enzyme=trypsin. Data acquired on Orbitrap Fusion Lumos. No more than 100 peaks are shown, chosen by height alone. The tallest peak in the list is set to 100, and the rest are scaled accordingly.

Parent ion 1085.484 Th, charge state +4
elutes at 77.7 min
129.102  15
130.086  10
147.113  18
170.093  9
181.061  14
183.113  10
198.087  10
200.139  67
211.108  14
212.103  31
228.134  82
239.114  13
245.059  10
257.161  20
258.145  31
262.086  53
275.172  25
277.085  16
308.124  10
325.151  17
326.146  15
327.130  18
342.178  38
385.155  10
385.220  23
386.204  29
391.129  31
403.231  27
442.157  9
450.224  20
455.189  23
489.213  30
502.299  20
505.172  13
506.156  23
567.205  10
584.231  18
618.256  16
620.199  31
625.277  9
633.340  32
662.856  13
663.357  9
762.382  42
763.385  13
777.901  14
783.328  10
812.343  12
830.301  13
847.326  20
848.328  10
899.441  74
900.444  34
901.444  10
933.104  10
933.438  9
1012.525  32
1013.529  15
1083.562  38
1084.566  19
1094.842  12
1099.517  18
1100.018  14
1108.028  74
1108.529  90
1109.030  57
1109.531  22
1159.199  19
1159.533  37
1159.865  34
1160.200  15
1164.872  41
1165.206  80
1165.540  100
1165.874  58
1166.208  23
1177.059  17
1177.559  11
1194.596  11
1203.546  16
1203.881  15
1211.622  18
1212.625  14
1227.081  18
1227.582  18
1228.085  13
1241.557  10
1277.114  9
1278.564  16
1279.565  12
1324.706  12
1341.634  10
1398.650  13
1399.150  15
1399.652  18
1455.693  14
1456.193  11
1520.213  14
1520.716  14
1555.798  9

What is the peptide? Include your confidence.
  NLNM[Oxidation]ENDPNNEEIDEVTHPNGNYDTELQALHEMVQQK	high, 99%

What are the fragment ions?
y1-H2O (129.102); y1-NH3 (130.086); y1 (147.113); a2 (200.139); b2-NH3 (211.108); internal PN (212.103); b2 (228.134); internal TH (239.114); y2-H2O (257.161); y2-NH3 (258.145); internal NM[Oxidation] (262.086); y2 (275.172); internal M[Oxidation]E (277.085); b3-NH3 (325.151); internal PNN (326.146); internal NDP (327.130); b3 (342.178); y3-H2O (385.220); y3-NH3 (386.204); internal NM[Oxidation]E (391.129); y3 (403.231); y7^2 (450.224); internal PNNE (455.189); b4 (489.213); y4 (502.299); internal NM[Oxidation]EN (505.172); internal M[Oxidation]END (506.156); internal PNNEE (584.231); b5 (618.256); y5 (633.340); y11^2 (662.856); y11^2 13C (663.357); y6 (762.382); y6 13C (763.385); y13^2 (777.901); b7-CH4SO (783.328); b7-NH3 (830.301); b7 (847.326); b7 13C (848.328); y7 (899.441); y7 13C (900.444); y7 13C2 (901.444); y8 (1012.525); y8 13C (1013.529); y9 (1083.562); y9 13C (1084.566); y19-NH3^2 (1099.517); y19-NH3^2 13C (1100.018); y19^2 (1108.028); y19^2 13C (1108.529); y19^2 13C2 (1109.030); y19^2 13C3 (1109.531); y30^3 (1164.872); y30^3 13C (1165.206); y30^3 13C2 (1165.540); y30^3 13C3 (1165.874); y10-NH3 (1194.596); y10 (1211.622); y10 13C (1212.625); y21^2 (1227.081); y21^2 13C (1227.582); y21^2 13C2 (1228.085); y11 (1324.706); y24^2 (1398.650); y24^2 13C (1399.150); y24^2 13C2 (1399.652)

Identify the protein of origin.
Phosphoinositide 3-kinase regulatory subunit 4 (PIK3R4, Q99570), residues 504 to 540.

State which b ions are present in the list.
b2, b3, b4, b5 and b7.

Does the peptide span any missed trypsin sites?
Missed cleavages: none.